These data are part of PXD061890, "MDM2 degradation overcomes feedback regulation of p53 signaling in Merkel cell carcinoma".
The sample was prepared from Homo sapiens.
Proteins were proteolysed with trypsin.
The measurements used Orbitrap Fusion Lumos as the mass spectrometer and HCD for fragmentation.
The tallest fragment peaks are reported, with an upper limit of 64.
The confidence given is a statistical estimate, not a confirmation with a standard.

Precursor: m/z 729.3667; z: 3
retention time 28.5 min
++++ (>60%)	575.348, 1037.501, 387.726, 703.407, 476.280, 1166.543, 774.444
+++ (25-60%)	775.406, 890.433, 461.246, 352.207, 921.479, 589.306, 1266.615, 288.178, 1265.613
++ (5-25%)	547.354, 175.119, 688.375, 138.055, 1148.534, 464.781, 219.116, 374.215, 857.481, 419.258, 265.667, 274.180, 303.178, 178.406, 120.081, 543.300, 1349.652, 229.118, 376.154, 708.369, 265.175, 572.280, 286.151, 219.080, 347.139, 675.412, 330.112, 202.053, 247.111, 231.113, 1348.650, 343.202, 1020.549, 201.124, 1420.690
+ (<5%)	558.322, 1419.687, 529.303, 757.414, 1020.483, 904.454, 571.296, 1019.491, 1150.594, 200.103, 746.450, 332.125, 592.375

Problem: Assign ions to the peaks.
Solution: 120.081 Imm-F, 175.119 y1, 200.103 QA internal, 201.124 VE-CO internal, 219.080 AM(+15.99) internal, 219.116 M(+15.99)V-CO internal, 229.118 VE internal, 247.111 M(+15.99)V internal, 286.151 y2-NH3, 303.178 y2, 347.139 QAM(+15.99) internal, 374.215 y3, 376.154 M(+15.99)VE internal, 419.258 b1, 461.246 y4, 476.280 b2, 547.354 a3, 558.322 b3-NH3, 571.296 y5-H2O, 572.280 y5-NH3, 575.348 b3, 589.306 y5, 675.412 a4, 688.375 y6, 703.407 b4, 746.450 a5, 757.414 b5-NH3, 774.444 b5, 775.406 y7, 857.481 b6-CH4SO, 890.433 y8, 904.454 b6-NH3, 921.479 b6, 1019.491 y9-H2O, 1020.483 y9-NH3, 1020.549 b7, 1037.501 y9, 1148.534 y10-H2O, 1166.543 y10, 1265.613 y11, 1266.615 y11 isotope, 1348.650 y12-CH4SO, 1349.652 y12-CH4SO isotope, 1419.687 y13-CH4SO, 1420.690 y13-CH4SO isotope

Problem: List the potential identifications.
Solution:
- (+304.21)-NGVQAM(+15.99)VEFDSVQSAQR, 99%

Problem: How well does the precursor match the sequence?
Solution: Calculated m/z: 729.3659; error: +1.1 ppm.

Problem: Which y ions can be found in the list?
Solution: y1, y2, y3, y4, y5, y6, y7, y8, y9, y10 and y11.